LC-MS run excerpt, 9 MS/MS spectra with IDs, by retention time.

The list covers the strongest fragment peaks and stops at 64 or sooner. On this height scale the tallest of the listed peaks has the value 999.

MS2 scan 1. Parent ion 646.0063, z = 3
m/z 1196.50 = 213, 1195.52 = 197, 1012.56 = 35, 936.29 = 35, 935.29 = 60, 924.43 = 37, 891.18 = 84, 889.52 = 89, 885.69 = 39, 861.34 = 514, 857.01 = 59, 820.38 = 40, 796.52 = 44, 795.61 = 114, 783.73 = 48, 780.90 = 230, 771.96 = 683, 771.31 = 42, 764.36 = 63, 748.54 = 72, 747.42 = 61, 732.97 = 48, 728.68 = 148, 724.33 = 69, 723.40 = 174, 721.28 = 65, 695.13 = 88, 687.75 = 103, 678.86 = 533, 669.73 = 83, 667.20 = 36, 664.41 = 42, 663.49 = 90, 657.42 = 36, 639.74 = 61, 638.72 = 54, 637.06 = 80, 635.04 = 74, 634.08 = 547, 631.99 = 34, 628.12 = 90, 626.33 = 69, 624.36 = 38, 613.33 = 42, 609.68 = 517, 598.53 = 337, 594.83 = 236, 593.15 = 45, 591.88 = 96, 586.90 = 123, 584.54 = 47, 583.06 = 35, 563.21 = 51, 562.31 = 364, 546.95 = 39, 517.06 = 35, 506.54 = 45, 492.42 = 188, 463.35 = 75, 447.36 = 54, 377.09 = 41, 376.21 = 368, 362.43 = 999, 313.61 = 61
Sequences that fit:
- (+229.16)-TVYQYQC(+57.02)TTWK(+229.16) (0.90)
Interpreted peaks:
376.21: y1
377.09: y1 iso1
562.31: y2
563.21: y2 iso1
586.90: b7++
628.12: b8-H2O++
637.06: b8++
663.49: y3
664.41: y3 iso1
678.86: b9-H2O++
687.75: b9++
721.28: b4
747.42: y4-NH3
764.36: y4
771.96: b10-H2O++
780.90: b10++
924.43: y5
1012.56: b6

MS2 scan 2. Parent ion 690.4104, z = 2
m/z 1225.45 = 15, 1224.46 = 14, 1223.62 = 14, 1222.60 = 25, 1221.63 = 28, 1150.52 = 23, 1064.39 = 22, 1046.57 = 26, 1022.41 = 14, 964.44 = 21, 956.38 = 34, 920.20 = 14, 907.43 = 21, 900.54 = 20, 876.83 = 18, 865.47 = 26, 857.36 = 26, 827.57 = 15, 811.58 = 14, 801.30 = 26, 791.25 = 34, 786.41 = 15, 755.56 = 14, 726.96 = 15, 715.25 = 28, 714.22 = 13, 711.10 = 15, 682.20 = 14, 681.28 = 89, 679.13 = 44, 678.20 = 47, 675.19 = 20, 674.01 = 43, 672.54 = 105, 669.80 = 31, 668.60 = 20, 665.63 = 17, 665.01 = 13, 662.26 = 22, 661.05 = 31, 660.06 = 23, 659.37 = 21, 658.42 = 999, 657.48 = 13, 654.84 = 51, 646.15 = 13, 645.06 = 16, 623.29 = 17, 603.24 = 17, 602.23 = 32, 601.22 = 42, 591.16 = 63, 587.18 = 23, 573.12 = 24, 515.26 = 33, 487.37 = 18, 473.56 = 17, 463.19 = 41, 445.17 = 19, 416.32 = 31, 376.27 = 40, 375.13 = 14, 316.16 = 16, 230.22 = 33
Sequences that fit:
- (+229.16)-WVSLAAM(+15.99)K(+229.16) (0.90)
Interpreted peaks:
376.27: y1
416.32: b1
515.26: b2
681.28: prec-H2O++
715.25: b4
857.36: b6
865.47: y6
964.44: y7

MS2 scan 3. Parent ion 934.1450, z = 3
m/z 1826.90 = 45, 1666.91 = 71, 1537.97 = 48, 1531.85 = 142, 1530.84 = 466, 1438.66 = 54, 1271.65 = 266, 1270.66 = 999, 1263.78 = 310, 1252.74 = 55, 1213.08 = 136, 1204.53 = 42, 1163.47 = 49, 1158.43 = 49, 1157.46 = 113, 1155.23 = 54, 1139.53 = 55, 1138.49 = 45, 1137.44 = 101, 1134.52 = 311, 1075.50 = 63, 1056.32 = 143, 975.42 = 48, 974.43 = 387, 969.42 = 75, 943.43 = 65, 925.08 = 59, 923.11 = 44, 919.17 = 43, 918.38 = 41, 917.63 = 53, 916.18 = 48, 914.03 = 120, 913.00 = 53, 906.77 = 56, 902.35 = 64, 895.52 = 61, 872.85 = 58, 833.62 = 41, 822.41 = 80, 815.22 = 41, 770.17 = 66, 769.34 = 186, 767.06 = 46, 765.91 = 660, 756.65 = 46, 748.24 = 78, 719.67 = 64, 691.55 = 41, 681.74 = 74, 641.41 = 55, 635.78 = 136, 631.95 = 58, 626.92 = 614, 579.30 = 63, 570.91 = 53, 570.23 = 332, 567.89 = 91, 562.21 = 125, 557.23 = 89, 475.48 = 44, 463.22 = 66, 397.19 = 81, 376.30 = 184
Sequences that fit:
- (+229.16)-YTM(+15.99)SSQLTLPAVEC(+57.02)PEGESVK(+229.16) (0.99)
Interpreted peaks:
376.30: y1
562.21: y3
567.89: y8++
635.78: b9++
641.41: b3
681.74: y10++
748.24: y5
765.91: y12++
769.34: b12++
815.22: b5
822.41: y13++
872.85: y14++
914.03: b14++
943.43: b6
974.43: y7
975.42: y7 iso1
1056.32: b7
1134.52: y8
1139.53: b8-H2O
1157.46: b8
1158.43: b8 iso1
1163.47: b19++
1213.08: b20++
1263.78: y9
1270.66: b9
1271.65: b9 iso1
1438.66: b11
1530.84: y12
1531.85: y12 iso1
1666.91: b13
1826.90: b14

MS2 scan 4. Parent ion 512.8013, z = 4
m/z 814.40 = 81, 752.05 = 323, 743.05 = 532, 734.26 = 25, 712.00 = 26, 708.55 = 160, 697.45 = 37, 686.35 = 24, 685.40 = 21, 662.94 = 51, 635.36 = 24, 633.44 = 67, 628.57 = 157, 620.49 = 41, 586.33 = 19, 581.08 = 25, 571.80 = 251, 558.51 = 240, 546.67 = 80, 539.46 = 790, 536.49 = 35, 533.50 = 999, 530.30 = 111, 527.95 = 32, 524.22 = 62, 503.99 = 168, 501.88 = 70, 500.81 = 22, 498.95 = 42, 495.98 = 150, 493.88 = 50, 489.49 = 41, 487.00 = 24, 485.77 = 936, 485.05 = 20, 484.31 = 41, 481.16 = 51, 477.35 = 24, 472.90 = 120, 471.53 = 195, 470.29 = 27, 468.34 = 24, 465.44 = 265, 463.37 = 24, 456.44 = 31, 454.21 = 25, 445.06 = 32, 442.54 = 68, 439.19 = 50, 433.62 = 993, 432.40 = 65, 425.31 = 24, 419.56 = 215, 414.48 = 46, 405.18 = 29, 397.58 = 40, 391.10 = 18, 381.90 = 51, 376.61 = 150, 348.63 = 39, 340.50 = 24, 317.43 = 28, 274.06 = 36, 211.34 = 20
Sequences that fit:
- (+229.16)-HHGLNVLAALC(+57.02)SIGK(+229.16) (0.98)
Interpreted peaks:
376.61: y1
419.56: b10+++
433.62: y2
472.90: b11+++
533.50: a3
546.67: y3
628.57: b10++
708.55: b11++
743.05: b12-H2O++
752.05: b12++

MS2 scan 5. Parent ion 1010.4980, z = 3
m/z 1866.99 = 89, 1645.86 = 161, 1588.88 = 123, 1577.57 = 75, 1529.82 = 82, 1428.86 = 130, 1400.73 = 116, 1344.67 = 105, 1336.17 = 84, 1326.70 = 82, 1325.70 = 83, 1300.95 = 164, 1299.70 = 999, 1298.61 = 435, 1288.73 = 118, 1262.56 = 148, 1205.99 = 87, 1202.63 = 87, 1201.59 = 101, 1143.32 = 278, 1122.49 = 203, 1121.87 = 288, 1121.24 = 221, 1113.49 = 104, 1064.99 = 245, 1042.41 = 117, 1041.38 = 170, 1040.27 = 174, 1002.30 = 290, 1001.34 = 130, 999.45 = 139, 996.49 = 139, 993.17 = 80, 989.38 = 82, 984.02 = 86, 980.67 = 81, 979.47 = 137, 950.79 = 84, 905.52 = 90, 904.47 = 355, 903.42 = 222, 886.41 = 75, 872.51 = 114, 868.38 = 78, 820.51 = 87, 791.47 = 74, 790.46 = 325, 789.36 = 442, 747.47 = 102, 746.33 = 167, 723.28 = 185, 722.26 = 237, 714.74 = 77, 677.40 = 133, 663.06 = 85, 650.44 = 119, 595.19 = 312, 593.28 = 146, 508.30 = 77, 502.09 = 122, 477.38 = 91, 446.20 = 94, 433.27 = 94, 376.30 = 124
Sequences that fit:
- (+229.16)-C(+57.02)IQDTGVQGVMSAEGNLHNPALFEGR (0.90)
Interpreted peaks:
508.30: y4
663.06: y12++
746.33: b4
747.47: b4 iso1
789.36: y7
903.42: y8
904.47: b6
905.52: b6 iso1
1113.49: b8-H2O
1121.24: b19++
1400.73: b11-H2O

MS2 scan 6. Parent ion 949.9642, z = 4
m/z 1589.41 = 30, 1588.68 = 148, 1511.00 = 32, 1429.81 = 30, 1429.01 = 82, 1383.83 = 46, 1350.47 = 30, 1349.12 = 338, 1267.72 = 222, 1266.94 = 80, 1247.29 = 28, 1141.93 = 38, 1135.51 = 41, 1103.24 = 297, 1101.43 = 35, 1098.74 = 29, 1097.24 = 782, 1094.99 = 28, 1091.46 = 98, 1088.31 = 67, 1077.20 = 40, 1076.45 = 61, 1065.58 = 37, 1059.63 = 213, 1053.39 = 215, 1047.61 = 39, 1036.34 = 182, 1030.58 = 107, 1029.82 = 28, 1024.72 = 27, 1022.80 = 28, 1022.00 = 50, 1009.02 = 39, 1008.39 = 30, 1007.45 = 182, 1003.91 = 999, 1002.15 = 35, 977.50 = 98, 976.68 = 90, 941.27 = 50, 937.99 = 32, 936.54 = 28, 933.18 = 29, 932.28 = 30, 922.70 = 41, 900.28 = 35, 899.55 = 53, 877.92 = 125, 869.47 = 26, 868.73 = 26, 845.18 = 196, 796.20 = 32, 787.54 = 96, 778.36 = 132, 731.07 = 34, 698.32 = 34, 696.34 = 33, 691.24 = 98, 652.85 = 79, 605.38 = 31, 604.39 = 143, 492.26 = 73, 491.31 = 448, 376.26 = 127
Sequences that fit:
- (+229.16)-SLGPNTC(+57.02)SSNGSSLYFIHGPNLYC(+57.02)YSSIDK(+229.16) (0.90)
Interpreted peaks:
376.26: y1
491.31: y2
492.26: y2 iso1
604.39: y3
605.38: y3 iso1
691.24: y4
698.32: b5
778.36: y5
877.92: b15++
1022.00: y15++
1076.45: b18++
1101.43: y7
1349.12: b23++
1429.01: b24++
1588.68: y11

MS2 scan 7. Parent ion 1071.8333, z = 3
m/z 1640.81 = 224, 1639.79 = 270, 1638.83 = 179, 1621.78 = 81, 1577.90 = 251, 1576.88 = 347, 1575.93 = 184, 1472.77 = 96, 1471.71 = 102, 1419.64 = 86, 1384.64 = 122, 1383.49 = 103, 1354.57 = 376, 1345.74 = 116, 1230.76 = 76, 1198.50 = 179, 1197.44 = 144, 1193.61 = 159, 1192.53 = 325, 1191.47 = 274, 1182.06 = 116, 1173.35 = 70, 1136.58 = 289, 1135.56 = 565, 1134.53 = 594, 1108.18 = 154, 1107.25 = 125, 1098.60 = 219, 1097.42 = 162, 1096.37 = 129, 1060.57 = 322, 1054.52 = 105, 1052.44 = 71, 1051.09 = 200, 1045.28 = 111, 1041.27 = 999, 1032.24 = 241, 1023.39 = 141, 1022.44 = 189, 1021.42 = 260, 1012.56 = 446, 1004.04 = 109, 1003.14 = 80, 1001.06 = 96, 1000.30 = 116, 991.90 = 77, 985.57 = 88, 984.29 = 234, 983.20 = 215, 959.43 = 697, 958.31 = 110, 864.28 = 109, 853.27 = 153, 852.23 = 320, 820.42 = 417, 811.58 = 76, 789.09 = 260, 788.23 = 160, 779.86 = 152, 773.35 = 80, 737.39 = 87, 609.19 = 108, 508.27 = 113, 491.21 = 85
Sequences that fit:
- (+229.16)-NFPSSC(+57.02)VLGPEGTPASWTLMDQTGEM(+15.99)R (0.99)
Interpreted peaks:
491.21: b2
508.27: y4
609.19: y5
737.39: y6
788.23: b13++
811.58: y14-NH3++
852.23: y7
853.27: y7 iso1
983.20: y8
1021.42: b7
1022.44: b7 iso1
1096.37: y9
1097.42: y20++
1134.53: b8
1191.47: b9
1197.44: y10
1230.76: b21-NH3++
1383.49: y11

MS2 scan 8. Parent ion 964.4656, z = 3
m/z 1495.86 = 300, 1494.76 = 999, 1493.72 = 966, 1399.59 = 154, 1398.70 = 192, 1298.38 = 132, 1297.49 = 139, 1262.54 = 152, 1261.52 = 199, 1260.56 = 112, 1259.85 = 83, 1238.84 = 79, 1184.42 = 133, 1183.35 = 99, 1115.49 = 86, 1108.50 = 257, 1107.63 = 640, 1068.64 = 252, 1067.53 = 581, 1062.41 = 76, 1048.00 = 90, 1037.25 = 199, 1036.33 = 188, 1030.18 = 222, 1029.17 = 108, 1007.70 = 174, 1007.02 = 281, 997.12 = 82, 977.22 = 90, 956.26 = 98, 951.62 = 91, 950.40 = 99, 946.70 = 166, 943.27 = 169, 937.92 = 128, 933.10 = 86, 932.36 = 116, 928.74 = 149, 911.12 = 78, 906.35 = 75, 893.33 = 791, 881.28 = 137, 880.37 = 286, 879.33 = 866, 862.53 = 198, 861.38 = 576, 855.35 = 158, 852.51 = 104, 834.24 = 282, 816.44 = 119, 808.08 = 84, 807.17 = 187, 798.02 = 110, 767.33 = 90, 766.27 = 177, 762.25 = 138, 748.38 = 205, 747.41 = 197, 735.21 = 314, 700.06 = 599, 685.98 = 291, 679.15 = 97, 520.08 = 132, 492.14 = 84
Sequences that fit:
- (+229.16)-GFNMSIPMPGHPVNFSDVTMEQAR (0.99)
Interpreted peaks:
679.15: b4
700.06: b11++
735.21: y6
747.41: y13++
748.38: b12++ or b5-H2O
766.27: b5
767.33: b5 iso1
798.02: b13++
834.24: y7
855.35: b14++
861.38: b6-H2O
862.53: b6-H2O iso1
879.33: b6
880.37: b6 iso1
893.33: y16++
928.74: b15++
932.36: y8-NH3
1007.02: y18++
1036.33: y9
1183.35: y10
1259.85: b21++
1261.52: b10
1262.54: b10 iso1
1297.49: y11
1298.38: y11 iso1
1398.70: b11
1399.59: b11 iso1
1493.72: y13
1494.76: y13 iso1

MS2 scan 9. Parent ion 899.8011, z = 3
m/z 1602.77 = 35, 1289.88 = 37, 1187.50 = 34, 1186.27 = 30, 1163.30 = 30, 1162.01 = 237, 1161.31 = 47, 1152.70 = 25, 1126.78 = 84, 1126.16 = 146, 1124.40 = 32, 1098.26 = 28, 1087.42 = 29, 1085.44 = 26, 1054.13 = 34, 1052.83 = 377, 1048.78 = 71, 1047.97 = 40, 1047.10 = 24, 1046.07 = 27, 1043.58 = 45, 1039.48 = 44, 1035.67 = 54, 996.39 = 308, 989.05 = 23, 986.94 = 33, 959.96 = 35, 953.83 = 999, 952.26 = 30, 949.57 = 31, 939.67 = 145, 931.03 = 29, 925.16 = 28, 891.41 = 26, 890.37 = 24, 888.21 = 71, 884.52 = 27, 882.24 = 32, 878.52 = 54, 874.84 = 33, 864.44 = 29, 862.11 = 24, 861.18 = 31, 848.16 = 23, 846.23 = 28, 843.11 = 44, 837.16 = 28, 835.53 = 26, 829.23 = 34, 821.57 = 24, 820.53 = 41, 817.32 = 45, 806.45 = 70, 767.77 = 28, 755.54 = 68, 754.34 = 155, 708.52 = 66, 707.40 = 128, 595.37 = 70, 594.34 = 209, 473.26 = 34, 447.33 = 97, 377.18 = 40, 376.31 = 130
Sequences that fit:
- (+229.16)-FETFPTSFSNDVM(+15.99)EIIFAK(+229.16) (0.99)
Interpreted peaks:
376.31: y1
447.33: y2
594.34: y3
595.37: y3 iso1
707.40: y4
708.52: y4 iso1
754.34: b4
755.54: b4 iso1
820.53: y5
821.57: y5 iso1
874.84: b13++
939.67: b14++
949.57: y6
986.94: b15-H2O++
996.39: b15++
1039.48: b7
1046.07: y16++
1052.83: b16++
1126.16: b17++
1162.01: b18++

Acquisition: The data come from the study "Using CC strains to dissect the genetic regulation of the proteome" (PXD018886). Species sampled: Mus musculus. Liver proteomes from male and female mice of 58 Collaborative Cross inbred strains were profiled to study genetic and sex regulation of protein abundance and map protein QTLs. Samples were multiplexed in twelve TMT11plex sets with a pooled reference channel, each fractionated before LC-MS/MS. Sample details: material: liver; strain: Collaborative Cross inbred strains (mixed); mixed: 10 Collaborative Cross mice of both sexes plus pooled reference channel. Digested with trypsin. Acquired on Orbitrap Fusion Lumos with CID. Fragment tolerance: 0.5 m/z.